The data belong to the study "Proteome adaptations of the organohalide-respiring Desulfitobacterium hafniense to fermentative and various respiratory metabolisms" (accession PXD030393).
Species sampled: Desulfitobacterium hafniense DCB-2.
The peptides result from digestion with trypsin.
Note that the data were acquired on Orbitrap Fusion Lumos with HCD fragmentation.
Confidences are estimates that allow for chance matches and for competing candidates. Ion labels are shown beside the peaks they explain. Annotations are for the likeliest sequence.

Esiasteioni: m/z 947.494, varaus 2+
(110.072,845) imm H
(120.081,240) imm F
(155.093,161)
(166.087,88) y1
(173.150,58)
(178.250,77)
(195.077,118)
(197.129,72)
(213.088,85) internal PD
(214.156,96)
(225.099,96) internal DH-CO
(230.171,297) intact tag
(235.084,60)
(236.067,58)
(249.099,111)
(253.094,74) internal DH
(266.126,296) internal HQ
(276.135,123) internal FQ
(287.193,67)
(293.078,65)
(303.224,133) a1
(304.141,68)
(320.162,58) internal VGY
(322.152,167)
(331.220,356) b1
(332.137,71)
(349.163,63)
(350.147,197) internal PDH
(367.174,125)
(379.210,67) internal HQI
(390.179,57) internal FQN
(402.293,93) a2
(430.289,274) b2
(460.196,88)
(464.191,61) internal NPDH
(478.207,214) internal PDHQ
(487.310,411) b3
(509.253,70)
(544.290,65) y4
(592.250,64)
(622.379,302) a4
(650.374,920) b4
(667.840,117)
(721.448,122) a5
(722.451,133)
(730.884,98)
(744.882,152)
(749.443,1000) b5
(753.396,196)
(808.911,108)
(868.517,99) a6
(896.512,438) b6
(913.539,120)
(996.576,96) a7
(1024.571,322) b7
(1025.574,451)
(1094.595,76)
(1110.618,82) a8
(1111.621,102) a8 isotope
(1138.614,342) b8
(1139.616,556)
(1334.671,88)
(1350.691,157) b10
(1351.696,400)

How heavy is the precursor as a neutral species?
In daltons, 1892.973, from (m/z − 1.00728) × 2.

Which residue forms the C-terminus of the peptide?
Phenylalanine, symbol F.

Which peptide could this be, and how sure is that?
[TMT6plex]-TVGYVFQNPDHQIF (0.99)